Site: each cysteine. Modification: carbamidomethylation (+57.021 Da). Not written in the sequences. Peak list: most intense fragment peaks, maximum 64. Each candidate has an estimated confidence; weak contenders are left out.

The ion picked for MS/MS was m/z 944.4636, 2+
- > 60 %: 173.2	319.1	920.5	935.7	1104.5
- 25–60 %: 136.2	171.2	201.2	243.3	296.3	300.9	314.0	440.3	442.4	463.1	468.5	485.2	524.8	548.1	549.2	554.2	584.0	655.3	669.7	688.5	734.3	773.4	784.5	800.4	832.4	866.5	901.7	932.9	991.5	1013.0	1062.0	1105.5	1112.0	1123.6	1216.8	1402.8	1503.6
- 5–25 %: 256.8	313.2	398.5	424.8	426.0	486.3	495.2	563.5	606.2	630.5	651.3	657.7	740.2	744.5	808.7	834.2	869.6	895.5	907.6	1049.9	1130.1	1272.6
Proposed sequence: SLLAGGADVLAWDDNAGSR
ID confidence: 99%
Modifications: none; Theoretical neutral mass: 1886.9123 Da; Bond coverage: 9 of 18; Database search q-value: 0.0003; Protein match: UDP-N-acetylmuramoylalanine--D-glutamate ligase (murD, A0A2N9AIS7); Location: 27-45; Species: Methylorubrum extorquens; Neutral mass: 1886.913 Da; Residues whose order the peaks leave open: S1-L2, G6-V9, D13-A16, G17-R19
Fragment assignments: a2 at 173.2; b2 at 201.2; b3-H2O at 296.3; b3 at 314.0; y3 at 319.1; b5 at 442.4; y7 at 734.3; b9 at 784.5; a10 at 869.6; y8 at 920.5; precursor-H2O²⁺ at 935.7; y9 at 991.5; y10 at 1104.5; y10 13C at 1105.5; y15 at 1503.6

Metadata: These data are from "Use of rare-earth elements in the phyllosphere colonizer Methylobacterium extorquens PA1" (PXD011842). Source organism: Methylorubrum extorquens PA1. Conditions of this sample: strain: PA1; material: bacterial cells. Enzyme used for proteolysis: trypsin. Recorded with HCD fragmentation (instrument: Orbitrap Fusion). Fragment masses are of low resolution, good to about 0.5 m/z.